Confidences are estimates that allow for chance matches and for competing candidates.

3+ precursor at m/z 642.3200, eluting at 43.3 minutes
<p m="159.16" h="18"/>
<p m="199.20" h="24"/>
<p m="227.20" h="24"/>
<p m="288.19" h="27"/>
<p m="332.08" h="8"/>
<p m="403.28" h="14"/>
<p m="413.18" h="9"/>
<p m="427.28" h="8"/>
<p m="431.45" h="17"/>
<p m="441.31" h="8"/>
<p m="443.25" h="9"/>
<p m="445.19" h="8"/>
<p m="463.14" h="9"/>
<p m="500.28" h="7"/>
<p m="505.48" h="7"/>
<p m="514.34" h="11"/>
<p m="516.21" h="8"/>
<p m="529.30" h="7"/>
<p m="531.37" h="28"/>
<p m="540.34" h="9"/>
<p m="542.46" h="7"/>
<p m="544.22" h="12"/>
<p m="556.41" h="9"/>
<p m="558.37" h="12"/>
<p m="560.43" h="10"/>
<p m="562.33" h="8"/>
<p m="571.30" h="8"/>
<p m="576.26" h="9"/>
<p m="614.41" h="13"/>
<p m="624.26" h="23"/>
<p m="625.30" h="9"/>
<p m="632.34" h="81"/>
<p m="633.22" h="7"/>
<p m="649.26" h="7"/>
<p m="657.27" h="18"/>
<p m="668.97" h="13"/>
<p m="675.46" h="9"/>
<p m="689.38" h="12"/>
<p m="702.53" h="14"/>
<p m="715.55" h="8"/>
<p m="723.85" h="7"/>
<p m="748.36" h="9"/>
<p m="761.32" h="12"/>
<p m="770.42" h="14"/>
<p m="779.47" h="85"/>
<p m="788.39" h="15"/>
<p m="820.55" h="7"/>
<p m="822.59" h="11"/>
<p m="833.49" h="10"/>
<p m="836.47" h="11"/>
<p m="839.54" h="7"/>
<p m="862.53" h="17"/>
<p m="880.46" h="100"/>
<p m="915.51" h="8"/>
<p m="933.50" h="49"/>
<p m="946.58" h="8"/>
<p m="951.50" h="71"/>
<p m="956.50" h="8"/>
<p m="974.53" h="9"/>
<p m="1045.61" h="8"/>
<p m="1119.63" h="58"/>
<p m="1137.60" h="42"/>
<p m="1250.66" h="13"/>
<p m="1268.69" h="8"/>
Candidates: {"LLVDDTMWATFTQDLR": "very high"}
Mods: none; Molecular formula: C86H133N21O27S; Explained intensity: 59%; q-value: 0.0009; Precursor neutral mass: 1923.938 Da; Stretches of unproven order: V3-D4, L15-R16
Ions assigned: 159.16 imm(W); 199.20 a2; 227.20 b2; 288.19 y2; 403.28 y3; 441.31 b4; 514.34 b9-H2O++ or y4-NH3; 531.37 y4; 556.41 b5; 560.43 y9-H2O++; 614.41 y5-H2O; 632.34 y5; 633.22 y5 13C; 657.27 b6; 770.42 b7-H2O; 779.47 y6; 788.39 b7; 862.53 y7-H2O; 880.46 y7; 951.50 y8; 956.50 b8-H2O; 974.53 b8; 1045.61 b9; 1137.60 y9; 1268.69 y10

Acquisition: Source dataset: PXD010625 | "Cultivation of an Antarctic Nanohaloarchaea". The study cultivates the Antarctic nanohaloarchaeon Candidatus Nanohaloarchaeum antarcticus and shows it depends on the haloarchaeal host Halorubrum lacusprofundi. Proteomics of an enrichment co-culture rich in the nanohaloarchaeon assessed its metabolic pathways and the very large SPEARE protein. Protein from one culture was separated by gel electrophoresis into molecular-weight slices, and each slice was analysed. Conditions of this sample: run type: fraction series; organism: Candidatus Nanohaloarchaeum antarcticus with Halorubrum lacusprofundi (enrichment co-culture); material: cells (whole cell protein extract); extract: SDS-PAGE gel slice, in-gel trypsin digest; fraction: gel slice below 52 kDa. Peptides were generated by digestion with trypsin. Source instrument: Orbitrap Fusion Lumos. Fragments were measured at unit resolution, so match them within 0.5 m/z.